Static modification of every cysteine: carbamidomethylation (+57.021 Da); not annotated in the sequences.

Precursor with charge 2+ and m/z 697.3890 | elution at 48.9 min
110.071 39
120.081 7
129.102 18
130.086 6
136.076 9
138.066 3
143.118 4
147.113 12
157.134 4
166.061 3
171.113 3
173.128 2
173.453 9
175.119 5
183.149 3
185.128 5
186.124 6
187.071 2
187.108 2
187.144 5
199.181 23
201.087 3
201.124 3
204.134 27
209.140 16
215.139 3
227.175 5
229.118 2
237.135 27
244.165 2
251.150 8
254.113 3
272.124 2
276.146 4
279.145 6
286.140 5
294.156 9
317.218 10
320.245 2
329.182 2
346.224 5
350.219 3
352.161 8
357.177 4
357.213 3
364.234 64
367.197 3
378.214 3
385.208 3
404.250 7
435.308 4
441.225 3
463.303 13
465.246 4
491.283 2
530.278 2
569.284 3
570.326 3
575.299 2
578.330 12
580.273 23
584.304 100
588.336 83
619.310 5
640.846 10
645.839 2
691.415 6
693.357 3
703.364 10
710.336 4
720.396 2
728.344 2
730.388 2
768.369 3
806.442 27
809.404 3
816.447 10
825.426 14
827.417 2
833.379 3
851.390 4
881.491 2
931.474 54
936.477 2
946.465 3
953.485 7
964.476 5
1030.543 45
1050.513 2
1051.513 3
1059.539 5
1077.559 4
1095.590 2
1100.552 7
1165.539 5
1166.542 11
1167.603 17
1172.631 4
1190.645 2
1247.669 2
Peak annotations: 110.071 Imm-H | 129.102 y1-H2O | 130.086 y1-NH3 | 143.118 IG-CO internal | 147.113 y1 | 171.113 IG internal | 173.128 SI-CO internal | 186.124 y2-H2O | 187.108 y2-NH3 | 199.181 a2 | 201.124 SI internal | 204.134 y2 | 209.140 HV-CO internal | 227.175 b2 | 229.118 DI internal | 237.135 HV internal | 251.150 IH internal | 254.113 PSS-H2O internal | 272.124 PSS internal | 317.218 y3 | 346.224 b3-H2O | 350.219 IHV internal | 352.161 HVD internal | 364.234 b3 | 385.208 PSSI internal | 404.250 y4 | 435.308 a4 | 463.303 b4 | 465.246 IHVD internal | 491.283 y5 | 530.278 b10-H2O++ | 570.326 y6-H2O | 575.299 y11-H2O++ | 578.330 b5 | 584.304 y11++ | 588.336 y6 | 640.846 y12++ | 691.415 b6 | 703.364 y7 | 806.442 b7 | 816.447 y8 | 931.474 y9 | 1030.543 y10 | 1059.539 b10-H2O | 1077.559 b10 | 1167.603 y11 | 1172.631 b11-H2O | 1190.645 b11 | 1247.669 b12
Peptide matches:
1. IIHVDIDPSSIGK: 0.99
Modified residues: none; Theoretical neutral mass: 1392.7613 Da; Mass error: +1.6 ppm; Intensity explained: 76%; Bond coverage: 12 of 12; Measured neutral mass: 1392.763 Da; Order not fixed by the main ion series: none
Probable co-eluting peptide: GVHFQPVSYFGR, 2+, precursor 697.36. Ions: 175.119 y1 | 294.156 b3 | 441.225 b4 | 569.284 b5 | 825.426 y7 | 953.485 y8 | 1100.552 y9

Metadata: Species in the dataset: Sulfurospirillum multivorans and Sulfurospirillum cavolei NBRC 109482. Sample conditions: material: cells; extract: crude extract, short SDS gel cleanup. The peptides result from digestion with trypsin. Acquisition details: instrument Orbitrap Fusion, fragmentation HCD.